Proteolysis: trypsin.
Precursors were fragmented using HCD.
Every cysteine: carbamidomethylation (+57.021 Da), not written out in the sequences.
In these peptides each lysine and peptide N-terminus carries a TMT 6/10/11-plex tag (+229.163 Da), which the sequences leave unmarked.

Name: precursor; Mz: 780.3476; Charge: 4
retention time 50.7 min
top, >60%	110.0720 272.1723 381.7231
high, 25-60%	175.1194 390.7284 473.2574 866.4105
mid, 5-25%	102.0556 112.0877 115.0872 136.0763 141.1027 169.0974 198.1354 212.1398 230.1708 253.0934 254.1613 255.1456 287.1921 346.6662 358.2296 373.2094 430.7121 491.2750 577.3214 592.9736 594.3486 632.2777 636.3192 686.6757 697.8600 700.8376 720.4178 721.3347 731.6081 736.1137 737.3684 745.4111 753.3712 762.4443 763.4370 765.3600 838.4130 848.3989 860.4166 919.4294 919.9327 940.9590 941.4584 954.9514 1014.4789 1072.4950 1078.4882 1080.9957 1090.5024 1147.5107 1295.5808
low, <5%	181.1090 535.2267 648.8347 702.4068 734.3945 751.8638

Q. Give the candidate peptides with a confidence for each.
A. GADYTEPDS[Phospho]PREPPGGAHDPAPRS[Phospho]PR
Estimated confidence: firm, 99%

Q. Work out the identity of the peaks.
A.
mz,ion
102.06,imm. E
110.07,imm. H
112.09,imm. R-NH3
136.08,imm. Y
141.10,PA-CO internal
169.10,PA internal
175.12,y1
230.17,intact tag
253.09,HD internal
254.16,y2-H2O
255.15,y2-NH3
272.17,y2
287.19,b1
346.67,y5 2+
358.23,b2
381.72,y7-H3PO4 2+
430.71,y7 2+
473.26,b3
535.23,PGGAHD internal
594.35,y5-H3PO4
636.32,b4
648.83,y13-H3PO4 2+
700.84,b11-H3PO4 2+
737.37,b5
762.44,y7-H3PO4
765.36,b12-H3PO4 2+
838.41,a6
848.40,b6-H2O
860.42,y7
866.41,b6
919.43,b16-H3PO4 2+
919.93,b16-H3PO4 2+ isotope
954.95,b17-H3PO4 2+
1078.49,b8
1081.00,b19-H3PO4 2+
1147.51,b9-H3PO4

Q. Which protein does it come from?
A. Voltage-dependent P/Q-type calcium channel subunit alpha-1A (Cacna1a, P97445), residues 2295 to 2320.

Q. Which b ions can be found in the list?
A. b1, b2, b3, b4, b5, b6 and b8.

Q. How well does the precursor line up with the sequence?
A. theoretical_mz=780.3459; error=+2.2 ppm.